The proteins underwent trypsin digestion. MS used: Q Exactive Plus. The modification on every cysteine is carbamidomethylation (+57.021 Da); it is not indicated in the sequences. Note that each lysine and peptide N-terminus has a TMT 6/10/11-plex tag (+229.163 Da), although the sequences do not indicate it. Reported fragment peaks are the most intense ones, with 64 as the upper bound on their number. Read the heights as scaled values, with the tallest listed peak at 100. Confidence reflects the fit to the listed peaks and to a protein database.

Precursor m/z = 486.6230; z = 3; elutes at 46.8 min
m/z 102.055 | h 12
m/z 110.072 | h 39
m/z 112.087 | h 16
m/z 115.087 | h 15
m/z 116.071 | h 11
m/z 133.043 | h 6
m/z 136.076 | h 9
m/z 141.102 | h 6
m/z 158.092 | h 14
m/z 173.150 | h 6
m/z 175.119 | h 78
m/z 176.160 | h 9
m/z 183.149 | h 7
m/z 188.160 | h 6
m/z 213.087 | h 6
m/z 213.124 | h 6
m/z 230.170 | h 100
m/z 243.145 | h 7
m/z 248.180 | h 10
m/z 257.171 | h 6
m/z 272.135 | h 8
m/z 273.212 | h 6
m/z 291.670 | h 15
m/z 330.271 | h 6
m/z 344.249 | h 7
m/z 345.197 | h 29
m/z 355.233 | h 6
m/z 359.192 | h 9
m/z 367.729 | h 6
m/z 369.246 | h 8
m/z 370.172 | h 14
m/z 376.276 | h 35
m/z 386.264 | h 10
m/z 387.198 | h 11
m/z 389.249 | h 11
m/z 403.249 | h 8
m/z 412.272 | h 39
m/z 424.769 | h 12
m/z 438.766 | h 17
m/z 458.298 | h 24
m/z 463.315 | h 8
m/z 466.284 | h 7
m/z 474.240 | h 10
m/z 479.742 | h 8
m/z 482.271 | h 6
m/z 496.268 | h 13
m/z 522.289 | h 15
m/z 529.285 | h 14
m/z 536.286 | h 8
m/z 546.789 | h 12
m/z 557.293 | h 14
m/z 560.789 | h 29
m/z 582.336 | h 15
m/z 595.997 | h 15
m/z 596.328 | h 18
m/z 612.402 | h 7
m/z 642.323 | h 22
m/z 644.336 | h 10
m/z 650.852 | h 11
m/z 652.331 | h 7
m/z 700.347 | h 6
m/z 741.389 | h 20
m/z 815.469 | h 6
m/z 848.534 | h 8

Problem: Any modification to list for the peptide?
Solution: No.

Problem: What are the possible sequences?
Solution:
- RPPPGAAPPVGGR (confidence 99%)

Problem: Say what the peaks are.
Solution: immonium R-NH3 112.087, y1-NH3 158.092, y1 175.119, cleaved tag 230.170, y5 2+ 243.145, y3-NH3 272.135, y6 2+ 291.670, b5 2+ 367.729, b6 2+ 403.249, b7 2+ 438.766, y6 582.336

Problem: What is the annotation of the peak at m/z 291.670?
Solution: The signal at m/z 291.670 corresponds to y6 2+, namely the last 6 residues (PPVGGR), charge 2+.

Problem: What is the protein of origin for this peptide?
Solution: TGF-beta family profile domain-containing protein (A0A8C0N1V9), residues 174 to 186; number of other genes with the same peptide: 2.

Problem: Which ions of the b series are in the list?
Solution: b5, b6 and b7.

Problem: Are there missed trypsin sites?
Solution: None were missed.